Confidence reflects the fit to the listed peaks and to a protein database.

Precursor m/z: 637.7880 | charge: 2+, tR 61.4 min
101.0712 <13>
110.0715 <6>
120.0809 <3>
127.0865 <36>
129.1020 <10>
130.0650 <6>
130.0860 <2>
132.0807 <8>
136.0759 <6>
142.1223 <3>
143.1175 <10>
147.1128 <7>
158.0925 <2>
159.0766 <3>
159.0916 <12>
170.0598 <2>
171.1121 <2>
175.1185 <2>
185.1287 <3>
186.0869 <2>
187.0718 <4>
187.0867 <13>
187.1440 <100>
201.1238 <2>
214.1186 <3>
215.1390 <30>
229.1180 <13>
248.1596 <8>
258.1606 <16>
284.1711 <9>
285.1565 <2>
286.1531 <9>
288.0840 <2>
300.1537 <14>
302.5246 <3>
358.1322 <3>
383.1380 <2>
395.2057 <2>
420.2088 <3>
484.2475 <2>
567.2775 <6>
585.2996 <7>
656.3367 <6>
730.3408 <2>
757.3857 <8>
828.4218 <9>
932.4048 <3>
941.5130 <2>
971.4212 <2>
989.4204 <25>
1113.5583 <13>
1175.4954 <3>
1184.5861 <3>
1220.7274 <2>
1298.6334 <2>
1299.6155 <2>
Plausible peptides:
* VWGSDYFGDTK (99%)
Modified residues: none
Chemical formula: C59H79N13O19
Calculated monoisotopic mass: 1273.5615 Da
Mass error: -0.1 ppm
Intensity explained: 24%
Bond coverage: 8 of 10
Observed mass: 1273.561 Da
Stretches of unproven order: S4-D5, G8-D9
Fragment matches: 147.1128 y1 +K; 248.1596 y2 +T; 420.2088 y4 +GD; 567.2775 y5 +F; 730.3408 y6 +Y; 932.4048 y8 +SD; 989.4204 y9 +G; 1175.4954 y10 +W; 286.1531 b2 +VW; 129.1020 y1-H2O; 130.0860 y1-NH3; 258.1606 a2; 120.0809 immonium F; 136.0759 immonium Y; 159.0916 immonium W
Likely also present: TIIDAVNAGDLATATAEHK (3+), giving 215.1390 b2; 284.1711 y2; 484.2475 y4; 585.2996 y5; 656.3367 y6; 757.3857 y7; 828.4218 y8; 1113.5583 y11; 1184.5861 y12; 1298.6334 y13

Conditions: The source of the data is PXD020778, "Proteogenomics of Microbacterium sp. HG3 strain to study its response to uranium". The sample originates from Microbacterium sp. Experimental condition: strain: HG3. The digest was prepared with trypsin. MS used: Q Exactive HF.